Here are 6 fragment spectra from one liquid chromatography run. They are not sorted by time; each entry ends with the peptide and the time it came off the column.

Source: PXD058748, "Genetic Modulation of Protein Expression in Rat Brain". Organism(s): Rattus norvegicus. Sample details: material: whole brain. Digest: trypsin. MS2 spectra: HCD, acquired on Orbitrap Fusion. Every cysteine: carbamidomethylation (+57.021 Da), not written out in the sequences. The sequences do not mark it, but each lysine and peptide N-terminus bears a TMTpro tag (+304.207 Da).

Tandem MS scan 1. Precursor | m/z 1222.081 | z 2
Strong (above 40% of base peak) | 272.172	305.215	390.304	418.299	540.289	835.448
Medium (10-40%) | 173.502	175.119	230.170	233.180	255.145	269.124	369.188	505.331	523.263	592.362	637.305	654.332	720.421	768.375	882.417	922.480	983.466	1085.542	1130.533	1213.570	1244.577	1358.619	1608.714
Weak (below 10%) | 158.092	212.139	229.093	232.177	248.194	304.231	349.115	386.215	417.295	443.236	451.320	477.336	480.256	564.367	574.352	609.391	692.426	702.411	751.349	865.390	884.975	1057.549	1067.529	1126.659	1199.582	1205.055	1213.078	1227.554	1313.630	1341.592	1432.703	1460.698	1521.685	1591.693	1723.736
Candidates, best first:
* LSSQDSYNNFTNNNPGNPR (confidence 99%)
Peak labels: 158.092 [y1-NH3] | 175.119 [y1] | 229.093 [internal NN] | 255.145 [y2-NH3] | 269.124 [internal NPG] | 272.172 [y2] | 305.215 [tag ion] | 369.188 [y3-NH3] | 386.215 [y3] | 390.304 [a1] | 418.299 [b1] | 443.236 [y4] | 477.336 [a2] | 505.331 [b2] | 523.263 [y5-NH3] | 540.289 [y5] | 564.367 [a3] | 574.352 [b3-H2O] | 592.362 [b3] | 637.305 [y6-NH3] | 654.332 [y6] | 692.426 [a4] | 702.411 [b4-H2O] | 720.421 [b4] | 751.349 [y7-NH3] | 768.375 [y7] | 835.448 [b5] | 865.390 [y8-NH3] | 882.417 [y8] | 922.480 [b6] | 983.466 [y9] | 1057.549 [a7] | 1067.529 [b7-H2O] | 1085.542 [b7] | 1130.533 [y10] | 1199.582 [b8] | 1213.078 [prec-H2O++] | 1213.570 [prec-NH3++] | 1227.554 [y11-NH3] | 1244.577 [y11] | 1313.630 [b9] | 1341.592 [y12-NH3] | 1358.619 [y12] | 1432.703 [a10] | 1460.698 [b10] | 1521.685 [y13] | 1591.693 [y14-NH3] | 1608.714 [y14] | 1723.736 [y15]
Retention time: 40.7 min

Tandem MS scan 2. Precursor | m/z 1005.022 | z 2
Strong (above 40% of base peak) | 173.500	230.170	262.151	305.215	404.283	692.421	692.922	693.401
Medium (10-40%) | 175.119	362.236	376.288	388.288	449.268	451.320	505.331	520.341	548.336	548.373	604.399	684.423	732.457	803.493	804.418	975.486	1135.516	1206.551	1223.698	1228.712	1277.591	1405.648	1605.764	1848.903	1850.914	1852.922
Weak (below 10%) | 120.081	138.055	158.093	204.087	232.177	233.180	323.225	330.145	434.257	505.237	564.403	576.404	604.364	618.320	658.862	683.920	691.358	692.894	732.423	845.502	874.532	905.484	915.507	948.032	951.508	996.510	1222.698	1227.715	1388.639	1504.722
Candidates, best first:
* VTVQAACGNSVLQDSR (confidence 99%)
Peak labels: 158.093 [y1-NH3] | 175.119 [y1] | 262.151 [y2] | 305.215 [tag ion] | 376.288 [a1] | 404.283 [b1] | 505.237 [y4] | 505.331 [b2] | 576.404 [a3] | 604.399 [b3] | 618.320 [y5] | 732.457 [b4] | 803.493 [b5] | 804.418 [y7] | 874.532 [b6] | 975.486 [y9] | 996.510 [prec-NH3++] | 1135.516 [y10] | 1206.551 [y11] | 1277.591 [y12] | 1405.648 [y13] | 1504.722 [y14] | 1605.764 [y15]
Retention time: 43.9 min

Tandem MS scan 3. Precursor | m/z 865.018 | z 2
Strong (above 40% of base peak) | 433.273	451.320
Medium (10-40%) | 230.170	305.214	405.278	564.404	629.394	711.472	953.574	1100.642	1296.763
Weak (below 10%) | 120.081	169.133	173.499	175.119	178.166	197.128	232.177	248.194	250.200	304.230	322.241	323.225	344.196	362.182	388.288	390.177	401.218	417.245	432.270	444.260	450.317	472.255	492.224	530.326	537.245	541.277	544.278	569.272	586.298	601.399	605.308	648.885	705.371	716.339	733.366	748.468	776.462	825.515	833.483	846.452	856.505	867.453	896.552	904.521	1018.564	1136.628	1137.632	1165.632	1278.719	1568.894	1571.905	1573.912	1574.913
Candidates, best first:
* QPVFGANFIK (confidence 99%)
Peak labels: 120.081 [immonium F] | 169.133 [internal PV-CO] | 197.128 [internal PV] | 305.214 [tag ion] | 344.196 [internal PVF] | 390.177 [internal FGAN] | 401.218 [internal PVFG] | 405.278 [a1] | 433.273 [b1] | 451.320 [y1] | 472.255 [internal PVFGA] | 530.326 [b2] | 564.404 [y2] | 586.298 [internal PVFGAN] | 601.399 [a3] | 629.394 [b3] | 648.885 [y9++] | 711.472 [y3] | 748.468 [a4] | 776.462 [b4] | 825.515 [y4] | 833.483 [b5] | 856.505 [prec-NH3++] | 896.552 [y5] | 904.521 [b6] | 953.574 [y6] | 1018.564 [b7] | 1100.642 [y7] | 1137.632 [a8] | 1165.632 [b8] | 1278.719 [b9] | 1296.763 [y9]
Retention time: 81.8 min

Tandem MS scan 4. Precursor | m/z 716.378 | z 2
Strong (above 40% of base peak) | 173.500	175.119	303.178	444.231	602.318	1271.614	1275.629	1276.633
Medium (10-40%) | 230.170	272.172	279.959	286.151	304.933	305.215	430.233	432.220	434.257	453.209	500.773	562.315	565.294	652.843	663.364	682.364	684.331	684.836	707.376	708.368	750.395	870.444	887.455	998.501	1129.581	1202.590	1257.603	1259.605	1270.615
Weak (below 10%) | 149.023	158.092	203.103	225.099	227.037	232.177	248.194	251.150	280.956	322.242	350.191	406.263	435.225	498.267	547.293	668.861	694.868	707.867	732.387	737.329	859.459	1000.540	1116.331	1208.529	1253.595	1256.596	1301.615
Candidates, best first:
* EQTSHLEQR (confidence 99%)
Peak labels: 158.092 [y1-NH3] | 175.119 [y1] | 286.151 [y2-NH3] | 303.178 [y2] | 305.215 [tag ion] | 406.263 [a1] | 432.220 [y3] | 434.257 [b1] | 435.225 [b5-H2O++] | 444.231 [b5++] | 500.773 [b6++] | 562.315 [b2] | 565.294 [b7++] | 663.364 [b3] | 682.364 [y5] | 707.376 [prec-H2O++] | 707.867 [prec-NH3++] | 708.368 [prec-NH3++ iso1] | 732.387 [b4-H2O] | 750.395 [b4] | 859.459 [a5] | 870.444 [y7] | 887.455 [b5] | 998.501 [y8] | 1000.540 [b6] | 1129.581 [b7]
Retention time: 12.6 min

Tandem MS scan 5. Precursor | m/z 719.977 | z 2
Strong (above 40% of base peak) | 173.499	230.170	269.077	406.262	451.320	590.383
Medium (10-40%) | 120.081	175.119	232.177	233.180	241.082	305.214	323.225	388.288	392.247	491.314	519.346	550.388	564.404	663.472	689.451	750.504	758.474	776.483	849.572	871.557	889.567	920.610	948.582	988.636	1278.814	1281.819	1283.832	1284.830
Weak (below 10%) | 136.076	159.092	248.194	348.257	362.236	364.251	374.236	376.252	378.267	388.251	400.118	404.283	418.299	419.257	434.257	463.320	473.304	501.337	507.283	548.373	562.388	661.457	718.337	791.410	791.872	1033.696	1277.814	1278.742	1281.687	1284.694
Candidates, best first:
* TIAVSLVK (confidence 99%)
Peak labels: 305.214 [tag ion] | 378.267 [a1] | 406.262 [b1] | 451.320 [y1] | 501.337 [b2-H2O] | 519.346 [b2] | 550.388 [y2] | 562.388 [a3] | 590.383 [b3] | 661.457 [a4] | 663.472 [y3] | 689.451 [b4] | 750.504 [y4] | 758.474 [b5-H2O] | 776.483 [b5] | 849.572 [y5] | 871.557 [b6-H2O] | 889.567 [b6] | 920.610 [y6] | 988.636 [b7] | 1033.696 [y7]
Retention time: 71.2 min

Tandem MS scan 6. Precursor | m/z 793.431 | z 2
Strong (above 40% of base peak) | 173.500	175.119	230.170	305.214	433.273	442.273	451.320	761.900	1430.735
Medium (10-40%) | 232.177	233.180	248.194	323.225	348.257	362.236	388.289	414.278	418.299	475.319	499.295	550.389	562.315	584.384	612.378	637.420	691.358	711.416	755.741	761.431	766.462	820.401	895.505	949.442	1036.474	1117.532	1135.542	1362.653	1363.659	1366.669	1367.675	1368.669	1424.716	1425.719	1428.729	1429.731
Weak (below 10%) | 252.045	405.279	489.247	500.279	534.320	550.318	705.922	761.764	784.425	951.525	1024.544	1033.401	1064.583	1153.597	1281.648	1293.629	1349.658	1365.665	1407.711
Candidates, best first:
* QEEEESVK (confidence 99%)
Peak labels: 305.214 [tag ion] | 405.279 [a1] | 433.273 [b1] | 451.320 [y1] | 534.320 [a2] | 550.389 [y2] | 562.315 [b2] | 637.420 [y3] | 691.358 [b3] | 766.462 [y4] | 784.425 [prec-H2O++] | 820.401 [b4] | 895.505 [y5] | 949.442 [b5] | 1024.544 [y6] | 1036.474 [b6] | 1117.532 [b7-H2O] | 1135.542 [b7] | 1153.597 [y7]
Retention time: 21.6 min